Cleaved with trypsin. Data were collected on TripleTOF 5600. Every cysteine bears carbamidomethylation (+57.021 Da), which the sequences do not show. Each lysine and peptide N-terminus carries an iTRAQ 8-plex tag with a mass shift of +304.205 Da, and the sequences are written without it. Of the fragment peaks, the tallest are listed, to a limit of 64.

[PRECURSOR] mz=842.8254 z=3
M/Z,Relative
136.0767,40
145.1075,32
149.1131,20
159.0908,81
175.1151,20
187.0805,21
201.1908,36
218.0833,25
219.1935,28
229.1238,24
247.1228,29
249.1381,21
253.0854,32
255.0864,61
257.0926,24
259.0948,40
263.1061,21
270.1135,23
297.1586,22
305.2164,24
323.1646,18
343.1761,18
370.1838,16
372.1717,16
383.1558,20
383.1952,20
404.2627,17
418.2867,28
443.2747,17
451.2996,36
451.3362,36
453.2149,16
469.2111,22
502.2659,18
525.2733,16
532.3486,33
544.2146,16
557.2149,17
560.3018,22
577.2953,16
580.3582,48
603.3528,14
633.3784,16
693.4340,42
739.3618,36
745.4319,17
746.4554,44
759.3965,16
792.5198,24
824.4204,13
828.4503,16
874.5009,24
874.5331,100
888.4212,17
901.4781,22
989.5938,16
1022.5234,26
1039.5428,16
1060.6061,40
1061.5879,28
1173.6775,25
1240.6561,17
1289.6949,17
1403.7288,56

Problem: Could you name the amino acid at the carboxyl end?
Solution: K = lysine.

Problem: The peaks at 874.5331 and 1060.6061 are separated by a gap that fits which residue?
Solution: Observed difference: 186.0730. Matching residue: tryptophan (W). Residue mass: 186.0793.

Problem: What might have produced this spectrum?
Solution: INTLQWILGEFDVLEK, almost certain, 99%

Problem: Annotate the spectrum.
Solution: imm. W = 159.0908 | b2 = 532.3486 | y2 = 580.3582 | b3 = 633.3784 | y3 = 693.4340 | y4 = 792.5198 | b5 = 874.5331 | b6 = 1060.6061 | b7 = 1173.6775 | y8 = 1240.6561

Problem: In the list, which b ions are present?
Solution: b2, b3, b5, b6 and b7.

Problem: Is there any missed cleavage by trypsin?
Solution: Count: 0.